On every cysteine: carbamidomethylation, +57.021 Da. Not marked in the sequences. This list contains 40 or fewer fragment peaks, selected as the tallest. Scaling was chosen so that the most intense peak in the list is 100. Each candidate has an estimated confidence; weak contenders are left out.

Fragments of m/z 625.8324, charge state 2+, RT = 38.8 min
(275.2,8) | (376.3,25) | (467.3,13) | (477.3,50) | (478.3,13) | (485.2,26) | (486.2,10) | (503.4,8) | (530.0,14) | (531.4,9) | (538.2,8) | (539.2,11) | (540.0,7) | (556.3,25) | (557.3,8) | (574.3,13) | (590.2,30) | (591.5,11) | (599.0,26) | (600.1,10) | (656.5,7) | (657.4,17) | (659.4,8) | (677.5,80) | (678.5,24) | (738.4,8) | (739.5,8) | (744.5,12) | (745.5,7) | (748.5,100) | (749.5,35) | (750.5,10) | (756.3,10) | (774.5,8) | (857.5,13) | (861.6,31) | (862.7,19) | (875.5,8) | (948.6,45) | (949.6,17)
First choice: SSGASLASLTTQK [0.99]
Mods: none
Formula: C51H91N15O21
Matched intensity: 73%
Bond coverage: 6 of 12
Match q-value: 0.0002
Source protein: Attractin (ATRN, A0A8V0ZBQ2)
Protein positions: 798-810
Precursor neutral mass: 1249.650 Da
Labelled peaks:
m/z 376.3: y3
m/z 477.3: y4
m/z 677.5: y6
m/z 748.5: y7
m/z 861.6: y8
m/z 948.6: y9
m/z 503.4: b6
m/z 574.3: b7
m/z 774.5: b9
m/z 875.5: b10
m/z 659.4: y6-H2O
m/z 485.2: b6-H2O
m/z 556.3: b7-H2O
m/z 756.3: b9-H2O
m/z 857.5: b10-H2O
m/z 478.3: y4 M+1
m/z 486.2: b6-H2O M+1
m/z 557.3: b7-H2O M+1
m/z 678.5: y6 M+1
m/z 749.5: y7 M+1
m/z 862.7: y8 M+1
m/z 949.6: y9 M+1

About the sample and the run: Source species: Gallus gallus. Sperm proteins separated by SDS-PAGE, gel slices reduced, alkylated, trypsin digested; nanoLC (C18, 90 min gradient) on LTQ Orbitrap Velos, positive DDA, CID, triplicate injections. The sample: material: spermatozoa. Digested with trypsin. Instrument = LTQ Orbitrap Velos. Expect fragment mass errors of up to 0.5 m/z.